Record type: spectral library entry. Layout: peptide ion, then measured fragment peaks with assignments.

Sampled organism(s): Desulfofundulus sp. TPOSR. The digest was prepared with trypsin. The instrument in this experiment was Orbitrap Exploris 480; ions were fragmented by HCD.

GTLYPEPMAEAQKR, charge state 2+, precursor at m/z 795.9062
101.072 | 1 (immonium Q)
103.390 | 1
110.071 | 3
120.081 | 2
128.514 | 4
128.625 | 1
129.103 | 14
136.076 | 14 (immonium Y)
147.113 | 2
159.077 | 1 (b2)
173.130 | 4
175.120 | 8 (y1)
186.124 | 3
199.109 | 4 (internal PE-CO)
201.124 | 2
226.156 | 1
227.103 | 7 (internal PE)
249.161 | 4 (internal LY-CO)
254.151 | 43 (b3-H2O)
272.162 | 13 (b3)
277.155 | 1 (internal LY)
322.141 | 1
325.187 | 1
372.194 | 1
389.219 | 1
390.160 | 1
390.214 | 1
407.230 | 8 (a4)
417.217 | 2 (y7 2+)
435.223 | 4 (b4)
465.747 | 28 (y8 2+)
502.311 | 4 (y4)
521.263 | 3 (y9-H2O 2+)
530.267 | 3 (y9 2+)
560.782 | 3
578.795 | 26 (y10 2+)
631.352 | 2 (y5)
660.325 | 12 (y11 2+)
702.401 | 4 (y6)
706.378 | 2
738.387 | 3
738.878 | 2
755.386 | 2
756.370 | 2
763.903 | 26
765.423 | 2
777.376 | 1
786.904 | 3 (precursor-H2O 2+)
787.389 | 4 (precursor-NH3 2+)
833.436 | 2 (y7)
858.437 | 1
888.428 | 1
889.418 | 1 (b8)
913.449 | 1 (y8-NH3)
918.508 | 1
930.487 | 39 (y8)
982.469 | 2
1059.525 | 6 (y9)
1137.595 | 1
1139.564 | 2 (y10-NH3)
1156.583 | 100 (y10)
1319.655 | 5 (y11)
1352.699 | 1
1416.670 | 1 (b13)
Probability: 99%

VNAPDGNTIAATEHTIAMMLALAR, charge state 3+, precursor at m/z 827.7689
120.081 | 13
129.103 | 39
141.103 | 9 (internal AP-CO)
158.094 | 10 (y1-NH3)
169.098 | 13 (internal AP)
175.121 | 12 (y1)
186.125 | 15 (a2)
197.093 | 16 (b2-NH3)
201.125 | 9
213.088 | 9 (internal PD)
214.119 | 100 (b2)
229.119 | 13
285.159 | 25 (b3)
444.260 | 35
515.292 | 17
614.341 | 8 (y11 2+)
646.339 | 14
674.408 | 10 (y6)
703.360 | 23
727.378 | 13
733.041 | 24 (y21 3+)
757.060 | 12
764.903 | 12 (y14 2+)
771.927 | 11
800.418 | 16 (y15 2+)
800.925 | 19 (y15 2+ isotope)
804.405 | 16
805.430 | 20 (y7)
856.952 | 16 (y16 2+)
857.456 | 26 (y16 2+ isotope)
876.472 | 22 (y8)
876.994 | 19
877.492 | 27
887.432 | 10
907.987 | 15
970.491 | 9
973.521 | 8
984.513 | 10 (y19-NH3 2+)
985.218 | 13
985.526 | 11
985.880 | 9
989.557 | 18 (y9)
990.560 | 24
993.030 | 18 (y19 2+)
1023.244 | 8
1032.533 | 11
1051.037 | 14
1090.591 | 29 (y10)
1091.057 | 9
1091.612 | 14
1095.580 | 12
1099.072 | 64 (y21 2+)
1100.048 | 59
1134.601 | 12
1135.091 | 27
1151.613 | 13
1227.661 | 12 (y11)
1228.661 | 13 (y11 isotope)
1457.749 | 10 (y13)
1458.779 | 8
1528.815 | 10 (y14)
1529.832 | 12
1599.826 | 10 (y15)
1600.857 | 11
Probability: 90%

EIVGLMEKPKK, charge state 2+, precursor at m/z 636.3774
103.398 | 4
120.081 | 4
129.066 | 3
129.103 | 28 (y1-H2O)
130.087 | 6 (y1-NH3)
143.119 | 4
147.113 | 18 (y1)
173.129 | 4
175.121 | 5
197.129 | 12
199.181 | 6
215.140 | 97 (a2)
225.125 | 10 (b2-H2O)
226.156 | 11 (internal KP)
240.135 | 7 (internal EK-H2O)
243.135 | 62 (b2)
258.146 | 5 (internal EK)
261.092 | 6 (internal ME)
270.182 | 6 (internal IVG)
275.210 | 4 (y2)
296.198 | 4
302.154 | 3 (internal GLM)
324.193 | 12 (b3-H2O)
342.204 | 6 (b3)
354.250 | 5 (y3-H2O)
372.262 | 32 (y3)
381.215 | 16 (b4-H2O)
389.187 | 4 (internal MEK)
399.227 | 13 (b4)
431.196 | 8 (internal GLME)
437.268 | 6 (y7 2+)
465.777 | 21 (y8 2+)
484.319 | 4
494.298 | 6 (b5-H2O)
500.357 | 18 (y4)
506.304 | 4 (y9-H2O 2+)
512.315 | 5 (b5)
515.312 | 50 (y9 2+)
530.267 | 6
571.856 | 6 (y10 2+)
617.338 | 7
618.357 | 6
627.369 | 37 (precursor-H2O 2+)
629.401 | 18 (y5)
645.372 | 4
658.361 | 7
716.410 | 8
742.435 | 4 (y6-H2O)
760.442 | 53 (y6)
783.472 | 5
784.455 | 6
815.482 | 4
831.962 | 5
832.462 | 6
873.527 | 18 (y7)
883.513 | 5
898.507 | 4
901.515 | 4
912.537 | 4 (y8-H2O)
916.523 | 6
930.548 | 100 (y8)
1029.618 | 70 (y9)
1044.588 | 10
1125.648 | 4 (b10)
Probability: 99%

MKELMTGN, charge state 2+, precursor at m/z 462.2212
102.056 | 6 (immonium E)
104.053 | 27 (immonium M)
120.082 | 5
127.087 | 5
129.103 | 100
130.087 | 5
133.061 | 64 (y1)
136.076 | 8
147.114 | 8
155.082 | 10
159.078 | 5
159.114 | 37
173.056 | 30 (y2-NH3)
173.093 | 9
175.120 | 11
187.109 | 7
190.083 | 29 (y2)
199.109 | 5
221.129 | 12
227.104 | 4
230.151 | 7
233.097 | 7
243.137 | 6
258.147 | 6
260.143 | 7 (b2)
274.106 | 6 (y3-NH3)
291.131 | 17 (y3)
318.146 | 5
361.198 | 5
361.700 | 15
375.188 | 8
375.689 | 19
389.187 | 12 (b3)
393.217 | 4
399.225 | 8
399.900 | 15
400.231 | 11
417.247 | 5
422.174 | 7 (y4)
502.272 | 14 (b4)
523.276 | 6
526.290 | 5
529.310 | 6
530.341 | 16
531.335 | 5
535.296 | 5
550.816 | 11
557.310 | 5
585.309 | 7
598.342 | 5
599.344 | 25
603.320 | 5
633.313 | 8 (b5)
652.319 | 6
653.320 | 10
660.340 | 4
674.387 | 12
693.396 | 59
722.393 | 8
749.371 | 6
750.370 | 13
767.452 | 5
775.375 | 5 (y7-NH3)
792.393 | 13 (y7)
Probability: 99%